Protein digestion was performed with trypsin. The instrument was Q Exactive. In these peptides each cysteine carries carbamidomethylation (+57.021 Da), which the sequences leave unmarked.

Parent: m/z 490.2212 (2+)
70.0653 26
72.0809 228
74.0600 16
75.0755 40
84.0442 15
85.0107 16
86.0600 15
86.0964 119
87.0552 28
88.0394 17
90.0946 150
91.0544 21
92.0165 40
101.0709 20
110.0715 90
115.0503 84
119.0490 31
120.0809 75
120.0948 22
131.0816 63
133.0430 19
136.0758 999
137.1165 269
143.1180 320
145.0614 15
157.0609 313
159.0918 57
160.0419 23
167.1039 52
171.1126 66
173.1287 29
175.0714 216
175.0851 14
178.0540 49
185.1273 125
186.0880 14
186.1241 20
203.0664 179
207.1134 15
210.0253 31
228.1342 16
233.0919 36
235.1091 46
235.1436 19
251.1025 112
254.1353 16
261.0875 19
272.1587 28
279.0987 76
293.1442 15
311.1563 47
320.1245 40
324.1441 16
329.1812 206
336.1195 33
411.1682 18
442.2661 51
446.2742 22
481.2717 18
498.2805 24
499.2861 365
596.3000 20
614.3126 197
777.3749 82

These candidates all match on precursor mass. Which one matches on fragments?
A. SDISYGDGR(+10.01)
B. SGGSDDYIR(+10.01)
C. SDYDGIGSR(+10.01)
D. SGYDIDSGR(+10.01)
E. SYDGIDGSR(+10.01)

(C)
The b and y ions that match come to 3 for A, 2 for B, 8 for C, 3 for D and 5 for E.

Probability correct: 99%
Annotation: {"immonium L/I": 86.0964, "immonium D": 88.0394, "immonium Y": 136.0758, "internal GI-CO": 143.1180, "internal GS": 145.0614, "internal GI": 171.1126, "a2+": 175.0714, "y1+": 185.1273, "b2+": 203.0664, "internal GIG": 228.1342, "internal DY-CO": 251.1025, "y2+": 272.1587, "internal DY": 279.0987, "y3+": 329.1812, "internal YDG": 336.1195, "y4+": 442.2661, "y5-H2O+": 481.2717, "y5+": 499.2861, "y6-H2O+": 596.3000, "y6+": 614.3126, "y7+": 777.3749}